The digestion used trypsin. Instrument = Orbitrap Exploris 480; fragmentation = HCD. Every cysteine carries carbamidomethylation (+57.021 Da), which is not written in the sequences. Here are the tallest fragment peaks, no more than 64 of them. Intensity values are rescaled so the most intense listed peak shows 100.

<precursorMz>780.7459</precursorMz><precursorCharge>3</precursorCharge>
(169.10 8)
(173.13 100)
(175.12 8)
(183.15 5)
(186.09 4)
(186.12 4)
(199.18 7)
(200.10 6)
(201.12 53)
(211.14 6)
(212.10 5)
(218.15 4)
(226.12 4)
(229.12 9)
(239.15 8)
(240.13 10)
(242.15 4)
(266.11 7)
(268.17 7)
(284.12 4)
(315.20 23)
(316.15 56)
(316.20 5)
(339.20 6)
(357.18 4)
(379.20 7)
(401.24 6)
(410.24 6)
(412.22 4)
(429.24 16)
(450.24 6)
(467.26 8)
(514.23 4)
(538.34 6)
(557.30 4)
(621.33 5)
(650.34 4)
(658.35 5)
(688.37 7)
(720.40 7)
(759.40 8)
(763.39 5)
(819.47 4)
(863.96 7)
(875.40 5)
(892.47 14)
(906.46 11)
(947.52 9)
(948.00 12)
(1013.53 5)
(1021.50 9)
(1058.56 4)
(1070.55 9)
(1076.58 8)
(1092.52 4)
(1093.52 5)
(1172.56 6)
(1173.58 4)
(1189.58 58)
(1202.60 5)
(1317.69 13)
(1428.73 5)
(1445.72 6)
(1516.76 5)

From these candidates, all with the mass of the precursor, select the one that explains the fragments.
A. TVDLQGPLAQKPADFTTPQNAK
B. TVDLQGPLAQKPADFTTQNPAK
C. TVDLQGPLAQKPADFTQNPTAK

The peptide is TVDLQGPLAQKPADFTTQNPAK (B).

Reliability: high, 99%
Identified fragments:
| m/z | ion |
|---|---|
| 218.15 | y2 |
| 315.20 | y3 |
| 658.35 | y6 |
| 759.40 | y7 |
| 906.46 | y8 |
| 1021.50 | y9 |
| 1092.52 | y10 |
| 1189.58 | y11 |
| 1317.69 | y12 |
| 1445.72 | y13 |
| 1516.76 | y14 |
| 863.96 | y16^2 |
| 1070.55 | y20^2 |
| 201.12 | b2 |
| 316.15 | b3 |
| 429.24 | b4 |
| 557.30 | b5 |
| 892.47 | b17^2 |
| 1013.53 | b19^2 |
| 412.22 | y4-17 |
| 1172.56 | y11-17 |
| 650.34 | y12-18^2 |
| 1428.73 | y13-17 |
| 948.00 | b18-17^2 |
| 173.13 | a2 |
| 401.24 | a4 |
| 169.10 | int PA |
| 183.15 | int PL-28 |
| 186.09 | int QG |
| 200.10 | int AQ |
| 211.14 | int PL |
| 212.10 | int NP |
| 229.12 | int DL |
| 268.17 | int GPL |
| 284.12 | int PAD |
| 339.20 | int GPLA |
| 357.18 | int DLQ |
| 410.24 | int PLAQ |
| 538.34 | int PLAQK |
| 1093.52 | y10 iso1 |